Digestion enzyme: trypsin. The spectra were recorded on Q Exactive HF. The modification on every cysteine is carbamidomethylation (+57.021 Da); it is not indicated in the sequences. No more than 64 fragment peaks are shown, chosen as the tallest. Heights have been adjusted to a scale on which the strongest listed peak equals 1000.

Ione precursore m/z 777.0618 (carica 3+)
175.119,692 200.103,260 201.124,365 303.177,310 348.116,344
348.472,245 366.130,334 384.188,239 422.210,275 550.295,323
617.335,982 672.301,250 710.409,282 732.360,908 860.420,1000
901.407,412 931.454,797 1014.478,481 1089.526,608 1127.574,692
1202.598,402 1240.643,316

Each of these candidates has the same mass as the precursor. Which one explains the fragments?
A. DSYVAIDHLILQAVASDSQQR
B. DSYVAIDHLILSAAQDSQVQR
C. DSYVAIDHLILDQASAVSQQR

It's B: DSYVAIDHLILSAAQDSQVQR.

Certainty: high
What each peak is: 175.119 y1, 303.177 y2, 617.335 y5, 732.360 y6, 860.420 y7, 931.454 y8, 1089.526 y10, 1202.598 y11, 366.130 b3, 901.407 b8, 1014.478 b9, 1127.574 b10, 1240.643 b11, 348.116 b3-H2O, 200.103 internal-AQ, 201.124 internal-LS